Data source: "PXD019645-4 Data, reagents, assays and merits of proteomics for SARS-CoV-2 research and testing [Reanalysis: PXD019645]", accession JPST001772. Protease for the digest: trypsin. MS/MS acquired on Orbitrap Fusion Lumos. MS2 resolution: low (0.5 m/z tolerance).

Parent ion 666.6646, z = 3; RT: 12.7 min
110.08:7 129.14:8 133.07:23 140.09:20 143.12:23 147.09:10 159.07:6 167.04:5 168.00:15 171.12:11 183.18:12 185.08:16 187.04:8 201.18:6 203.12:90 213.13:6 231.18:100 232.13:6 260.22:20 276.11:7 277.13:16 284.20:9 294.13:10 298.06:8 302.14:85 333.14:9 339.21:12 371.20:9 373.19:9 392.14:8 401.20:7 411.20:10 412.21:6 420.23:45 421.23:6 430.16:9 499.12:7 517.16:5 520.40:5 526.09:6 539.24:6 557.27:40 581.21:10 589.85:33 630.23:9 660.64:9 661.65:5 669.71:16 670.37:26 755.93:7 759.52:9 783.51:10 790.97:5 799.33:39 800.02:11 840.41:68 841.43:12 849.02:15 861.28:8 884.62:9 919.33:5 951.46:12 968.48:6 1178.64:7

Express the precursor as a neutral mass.
Result 1996.972 Da; calc: (m/z − 1.00728) × 3.

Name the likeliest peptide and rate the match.
1. TEAVSGDC[Carbamidomethyl]PLQGLLHC[Carbamidomethyl]LK [0.99]

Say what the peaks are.
- 231.18: b2+
- 203.12: a2+
- 302.14: b3+
- 840.41: y7+
- 420.23: y3+
- 557.27: y4+
- 799.33: y14++
- 589.85: y10++
- 670.37: y5+
- 260.22: y2+
- 669.71: y11++
- 849.02: y15++
- 951.46: y8-NH3+
- 841.43: y7+ isotope
- 783.51: y6+
- 147.09: y1+
- 373.19: a4+
- 884.62: y16++
- 660.64: precursor-H2O+++
- 284.20: b3-H2O+
- 392.14: y6++
- 129.14: y1-H2O+
- 401.20: b4+
- 1178.64: y10+
- 110.08: imm. H
- 755.93: y13++
- 968.48: y8+
- 421.23: y3+ isotope
- 213.13: b2-H2O+
- 539.24: y4-H2O+
- 201.18: b4++

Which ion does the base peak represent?
The peak at m/z 231.18 is assigned to b2+, which represents the first 2 residues (TE), charge 1+.

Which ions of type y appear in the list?
y1, y2, y3, y4, y5, y6, y7, y8, y10, y11, y13, y14, y15 and y16.